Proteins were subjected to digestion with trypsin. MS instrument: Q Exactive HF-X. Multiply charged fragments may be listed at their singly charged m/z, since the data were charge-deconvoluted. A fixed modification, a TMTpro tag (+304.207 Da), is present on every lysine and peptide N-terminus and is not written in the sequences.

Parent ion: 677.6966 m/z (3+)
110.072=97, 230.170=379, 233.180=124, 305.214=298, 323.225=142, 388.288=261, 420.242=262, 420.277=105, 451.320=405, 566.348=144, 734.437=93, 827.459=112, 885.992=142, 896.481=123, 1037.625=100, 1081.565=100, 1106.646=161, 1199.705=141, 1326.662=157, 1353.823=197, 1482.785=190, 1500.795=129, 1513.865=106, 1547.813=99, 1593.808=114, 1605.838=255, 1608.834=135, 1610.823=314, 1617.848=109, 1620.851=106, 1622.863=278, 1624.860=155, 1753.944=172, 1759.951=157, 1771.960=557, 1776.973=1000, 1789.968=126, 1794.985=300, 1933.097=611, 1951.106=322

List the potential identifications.
DKGQS[Phospho]FNDK, very high, 99%

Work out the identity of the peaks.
{"intact tag": 305.214, "b1+": 420.242, "y1+": 451.320, "y2+": 566.348, "y4+": 827.459, "y5-H3PO4+": 896.481, "b4+": 1037.625, "y7-H3PO4+": 1081.565, "b5-H3PO4+": 1106.646, "b8-H3PO4+": 1482.785, "y8-H3PO4+": 1513.865}